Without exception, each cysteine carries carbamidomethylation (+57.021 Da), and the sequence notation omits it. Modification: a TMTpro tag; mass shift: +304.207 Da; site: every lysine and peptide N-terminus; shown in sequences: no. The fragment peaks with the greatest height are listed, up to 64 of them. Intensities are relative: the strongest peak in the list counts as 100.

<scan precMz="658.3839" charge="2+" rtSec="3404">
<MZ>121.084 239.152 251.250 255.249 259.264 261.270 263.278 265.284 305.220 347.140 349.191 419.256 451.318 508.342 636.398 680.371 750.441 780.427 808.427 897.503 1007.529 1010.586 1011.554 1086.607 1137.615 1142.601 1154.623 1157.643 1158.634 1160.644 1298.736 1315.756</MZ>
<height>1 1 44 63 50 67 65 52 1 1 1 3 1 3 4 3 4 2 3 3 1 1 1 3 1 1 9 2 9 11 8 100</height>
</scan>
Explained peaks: 419.256 -> b1; 451.318 -> y1; 508.342 -> y2; 750.441 -> y5; 780.427 -> a5; 808.427 -> b5; 897.503 -> y6; 1315.756 -> prec
Best candidate: NFGNAGK [very weak] or NFNGAGK [very weak]
Two adjacent residues could be the other way round.
Observed mass: 1314.753 Da

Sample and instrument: Sample source (organism): Cricetulus griseus. Experimental condition: run type: fraction series; strain: CHO-K1 GS; material: cells; extract: tryptic peptides, high pH reversed-phase fraction; fraction: fraction 3. Enzyme used for proteolysis: trypsin. Spectrometer: timsTOF Pro.